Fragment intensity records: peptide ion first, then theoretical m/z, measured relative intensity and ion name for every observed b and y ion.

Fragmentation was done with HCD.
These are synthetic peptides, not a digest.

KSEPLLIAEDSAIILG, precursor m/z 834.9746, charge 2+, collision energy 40
1367.742: 13 <b13>
1254.658: 55 <b12>
1183.620: 14 <b11>
1096.589: 20 <b10>
981.562: 16 <b9>
852.519: 45 <b8>
781.482: 100 <b7>
668.398: 76 <b6>
592.314: 12 <b11++>
555.314: 25 <b5>
548.798: 3 <b10++>
491.284: 6 <b9++>
442.230: 3 <b4>
426.763: 17 <b8++>
345.177: 18 <b3>
302.207: 7 <y3>
216.134: 5 <b2>
189.123: 53 <y2>

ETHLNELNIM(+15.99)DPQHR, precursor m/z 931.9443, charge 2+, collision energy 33
1495.732: 4 <y12>
1382.648: 9 <y11>
1326.599: 4 <b11>
1268.605: 4 <y10>
1139.563: 5 <y9>
1064.537: 4 <b9>
1026.479: 8 <y8>
951.453: 5 <b8>
912.436: 4 <y7>
867.423: 2 <y14++>
837.410: 6 <b7>
816.899: 7 <y13++>
799.352: 7 <y6>
748.370: 1 <y12++>
724.326: 11 <b6>
652.316: 5 <y5>
595.283: 7 <b5>
537.289: 100 <y4>
481.241: 12 <b4>
368.156: 34 <b3>
312.178: 4 <y2>
175.119: 12 <y1>

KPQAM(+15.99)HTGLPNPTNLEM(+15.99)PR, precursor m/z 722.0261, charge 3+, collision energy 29
1191.594: 14 <b11>
1184.573: 45 <y10>
1087.520: 15 <y9>
1018.488: 7 <y18++>
980.498: 87 <b9>
973.477: 94 <y8>
876.424: 15 <y7>
867.414: 3 <b8>
808.914: 3 <b15++>
775.377: 36 <y6>
709.345: 8 <b6>
695.351: 24 <b13++>
661.334: 12 <y5>
649.332: 7 <y11++>
644.827: 5 <b12++>
596.301: 62 <b11++>
592.790: 100 <y10++>
548.250: 22 <y4>
544.264: 3 <y9++>
539.279: 9 <b10++>
490.753: 86 <b9++>
487.242: 78 <y8++>
434.211: 51 <b8++>
419.207: 8 <y3>
405.700: 9 <b7++>
355.176: 2 <b6++>
272.172: 10 <y2>
226.155: 6 <b2>

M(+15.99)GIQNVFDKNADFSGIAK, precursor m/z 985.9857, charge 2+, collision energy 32
1653.823: 8 <y15>
1640.737: 4 <b15>
1525.765: 21 <y14>
1411.722: 22 <y13>
1349.615: 9 <b12>
1312.653: 78 <y12>
1165.585: 34 <y11>
1163.551: 4 <b10>
1050.558: 43 <y10>
1049.508: 4 <b9>
922.463: 44 <y9>
921.413: 9 <b8>
912.468: 8 <y17++>
883.957: 8 <y16++>
827.415: 16 <y15++>
808.420: 22 <y8>
806.387: 9 <b7>
763.386: 9 <y14++>
737.383: 20 <y7>
675.311: 9 <b12++>
659.318: 29 <b6>
656.830: 3 <y12++>
622.356: 62 <y6>
617.798: 4 <b11++>
560.250: 23 <b5>
475.287: 34 <y5>
446.207: 24 <b4>
388.255: 25 <y4>
331.234: 15 <y3>
318.148: 100 <b3>
218.150: 74 <y2>
205.064: 46 <b2>
147.113: 31 <y1>

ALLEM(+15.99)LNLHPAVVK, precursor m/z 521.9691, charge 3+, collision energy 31
1137.645: 5 <y10>
990.609: 29 <y9>
877.525: 41 <y8>
763.482: 25 <y7>
690.389: 100 <y12++>
650.398: 48 <y6>
633.847: 56 <y11++>
569.326: 78 <y10++>
513.340: 94 <y5>
495.808: 19 <y9++>
439.266: 10 <y8++>
416.287: 4 <y4>
345.250: 8 <y3>
325.703: 3 <y6++>
298.213: 8 <b3>
257.173: 3 <y5++>
246.181: 34 <y2>
185.128: 91 <b2>
173.128: 17 <y3++>
147.113: 43 <y1>